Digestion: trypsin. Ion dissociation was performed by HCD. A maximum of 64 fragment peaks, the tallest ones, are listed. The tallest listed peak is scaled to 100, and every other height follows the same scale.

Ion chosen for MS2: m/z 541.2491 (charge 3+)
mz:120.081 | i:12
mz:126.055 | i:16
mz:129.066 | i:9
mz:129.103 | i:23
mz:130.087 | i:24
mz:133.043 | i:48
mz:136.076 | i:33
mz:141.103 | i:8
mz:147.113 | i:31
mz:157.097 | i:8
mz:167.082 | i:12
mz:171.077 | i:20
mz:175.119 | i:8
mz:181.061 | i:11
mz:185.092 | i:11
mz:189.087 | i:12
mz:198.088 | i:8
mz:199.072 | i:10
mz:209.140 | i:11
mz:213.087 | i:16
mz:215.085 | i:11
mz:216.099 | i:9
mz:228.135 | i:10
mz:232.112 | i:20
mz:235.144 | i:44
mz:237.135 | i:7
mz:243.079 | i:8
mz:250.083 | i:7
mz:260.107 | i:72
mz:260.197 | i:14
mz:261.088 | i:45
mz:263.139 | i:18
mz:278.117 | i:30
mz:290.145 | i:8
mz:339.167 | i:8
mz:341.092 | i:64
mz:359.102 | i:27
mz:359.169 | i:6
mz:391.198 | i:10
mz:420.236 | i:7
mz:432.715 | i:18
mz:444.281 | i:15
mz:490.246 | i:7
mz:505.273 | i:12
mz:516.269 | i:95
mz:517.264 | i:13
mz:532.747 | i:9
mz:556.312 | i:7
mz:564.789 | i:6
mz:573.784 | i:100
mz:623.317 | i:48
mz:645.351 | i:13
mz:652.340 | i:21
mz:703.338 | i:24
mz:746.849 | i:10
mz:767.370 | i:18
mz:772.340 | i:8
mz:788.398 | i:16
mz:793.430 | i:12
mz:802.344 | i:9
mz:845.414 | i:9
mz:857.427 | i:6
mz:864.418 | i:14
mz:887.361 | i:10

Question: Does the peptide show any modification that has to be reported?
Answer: Yes, modified as follows: carbamidomethylation on C3 and carbamidomethylation on C10.

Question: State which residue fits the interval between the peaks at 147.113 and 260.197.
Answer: Peak-to-peak difference 113.084; matches leucine or isoleucine (L/I), residue mass 113.084.

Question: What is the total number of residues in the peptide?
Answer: Residues: 14.

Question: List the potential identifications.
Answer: ESC(+57.02)VDSRPSC(+57.02)PSLK
Assignment confidence: 0.99
Not ruled out: n/a

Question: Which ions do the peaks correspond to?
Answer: 573.784 y10++, 516.269 y9++, 623.317 y11++, 133.043 Imm-C(cam), 147.113 y1, 359.102 b3-H2O, 703.338 y12++, 130.087 y1-NH3, 129.103 y1-H2O, 788.398 y7, 444.281 y4, 260.197 y2, 189.087 a2, 199.072 b2-H2O, 746.849 y13++, 359.169 int. DSR

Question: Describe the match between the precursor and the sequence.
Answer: The m/z calculates to 541.2485, so the error is +1.2 ppm.

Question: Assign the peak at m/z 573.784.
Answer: At m/z 573.784: y10++, corresponding to the last 10 residues (DSRPSCPSLK), charge 2+.

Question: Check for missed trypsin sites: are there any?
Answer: Zero.

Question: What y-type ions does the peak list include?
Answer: y1, y2, y4, y7, y9, y10, y11, y12 and y13.